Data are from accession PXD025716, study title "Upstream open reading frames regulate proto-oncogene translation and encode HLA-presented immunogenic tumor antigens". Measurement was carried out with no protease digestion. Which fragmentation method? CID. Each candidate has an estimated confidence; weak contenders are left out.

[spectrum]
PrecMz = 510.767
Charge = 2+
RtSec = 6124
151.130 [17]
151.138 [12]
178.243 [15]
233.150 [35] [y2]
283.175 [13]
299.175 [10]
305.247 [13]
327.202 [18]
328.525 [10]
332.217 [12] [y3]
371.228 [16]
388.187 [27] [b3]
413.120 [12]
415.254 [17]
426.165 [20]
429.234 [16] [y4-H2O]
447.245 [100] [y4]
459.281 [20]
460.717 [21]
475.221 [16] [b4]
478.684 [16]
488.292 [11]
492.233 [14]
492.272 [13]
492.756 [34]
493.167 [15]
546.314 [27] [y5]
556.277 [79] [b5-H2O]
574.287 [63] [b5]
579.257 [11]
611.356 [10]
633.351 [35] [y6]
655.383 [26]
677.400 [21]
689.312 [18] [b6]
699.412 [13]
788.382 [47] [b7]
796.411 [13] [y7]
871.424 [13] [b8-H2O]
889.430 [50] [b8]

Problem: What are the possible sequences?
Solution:
1. [Gln->pyro-Glu]-QLYSVDVTL (99%)

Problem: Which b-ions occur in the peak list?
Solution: b3, b4, b5, b6, b7 and b8.

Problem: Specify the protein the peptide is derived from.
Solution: Zinc finger protein RFP (TRIM27, P14373), residues 312 to 320.